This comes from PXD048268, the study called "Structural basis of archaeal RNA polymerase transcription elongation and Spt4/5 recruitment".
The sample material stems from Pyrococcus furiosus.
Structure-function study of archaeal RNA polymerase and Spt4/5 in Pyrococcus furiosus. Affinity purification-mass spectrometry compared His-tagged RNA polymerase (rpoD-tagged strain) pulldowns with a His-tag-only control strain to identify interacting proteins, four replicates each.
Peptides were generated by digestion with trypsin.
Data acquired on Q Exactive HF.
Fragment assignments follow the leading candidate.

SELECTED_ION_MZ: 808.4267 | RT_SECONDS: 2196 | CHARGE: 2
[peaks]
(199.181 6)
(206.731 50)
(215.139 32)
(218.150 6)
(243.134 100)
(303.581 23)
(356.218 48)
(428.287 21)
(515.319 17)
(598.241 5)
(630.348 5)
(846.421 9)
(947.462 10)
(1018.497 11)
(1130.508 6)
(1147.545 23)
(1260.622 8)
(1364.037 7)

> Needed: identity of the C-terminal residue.
Lysine (K).

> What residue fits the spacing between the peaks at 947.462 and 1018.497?
The residue matching the gap of 71.035 is alanine (A), residue mass 71.037.

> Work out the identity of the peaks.
215.139 a2+ | 218.150 y2+ | 243.134 b2+ | 356.218 b3+ | 428.287 y4+ | 515.319 y5+ | 630.348 y6+ | 846.421 y8+ | 947.462 y9+ | 1018.497 y10+ | 1147.545 y11+ | 1260.622 y12+

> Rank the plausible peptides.
* IELLEATSEDSPIAK (prob. 99%)

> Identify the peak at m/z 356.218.
You are looking at b3+ at m/z 356.218, which corresponds to the first 3 residues (IEL), charge 1+.

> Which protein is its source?
VOC domain-containing protein (PF1948, Q8TZN9), residues 52 to 66.